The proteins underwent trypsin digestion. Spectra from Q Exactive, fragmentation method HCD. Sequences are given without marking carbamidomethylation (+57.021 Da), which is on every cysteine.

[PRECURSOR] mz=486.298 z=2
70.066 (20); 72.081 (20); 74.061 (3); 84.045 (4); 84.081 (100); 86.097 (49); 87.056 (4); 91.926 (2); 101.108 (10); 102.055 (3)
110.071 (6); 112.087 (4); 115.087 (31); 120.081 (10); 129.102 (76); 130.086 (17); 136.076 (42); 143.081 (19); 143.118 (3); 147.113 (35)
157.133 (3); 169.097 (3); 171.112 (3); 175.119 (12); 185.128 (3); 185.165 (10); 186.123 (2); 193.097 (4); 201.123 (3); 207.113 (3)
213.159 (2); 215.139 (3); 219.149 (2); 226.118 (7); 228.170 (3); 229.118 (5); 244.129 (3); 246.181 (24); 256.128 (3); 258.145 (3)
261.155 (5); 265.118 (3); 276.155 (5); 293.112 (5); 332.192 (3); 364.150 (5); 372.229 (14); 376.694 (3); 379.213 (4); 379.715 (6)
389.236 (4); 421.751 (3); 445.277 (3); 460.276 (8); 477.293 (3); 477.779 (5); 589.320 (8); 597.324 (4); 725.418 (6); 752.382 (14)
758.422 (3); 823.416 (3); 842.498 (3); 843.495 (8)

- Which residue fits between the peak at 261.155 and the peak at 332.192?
  The observed gap, 71.037, agrees with the residue mass of alanine (A), 71.037.

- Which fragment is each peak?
  m/z 147.113: y1+
m/z 261.155: y2+
m/z 332.192: y3+
m/z 445.277: y4+
m/z 843.495: y8+
m/z 186.123: b2+
m/z 129.102: y1-H2O+
m/z 130.086: y1-NH3+
m/z 244.129: y2-NH3+
m/z 169.097: b2-NH3+
m/z 101.108: a1+
m/z 477.293: precursor-H2O++
m/z 477.779: precursor-NH3++
m/z 72.081: imm V
m/z 84.045: imm E-H2O
m/z 84.081: imm K-NH3
m/z 86.097: imm L/I
m/z 87.056: imm N
m/z 102.055: imm E

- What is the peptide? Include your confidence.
  KGLVELANK
ID confidence: 99%

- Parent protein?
  2-aminoadipate transaminase (SAMN05660923_02478, A0A1H3CEZ7, Tepidimicrobium xylanilyticum), residues 187 to 195.

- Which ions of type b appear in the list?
  b2.

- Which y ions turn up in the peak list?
  y1, y2, y3, y4 and y8.

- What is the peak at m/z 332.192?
  That peak, m/z 332.192, is y3+: the last 3 residues (ANK), charge 1+.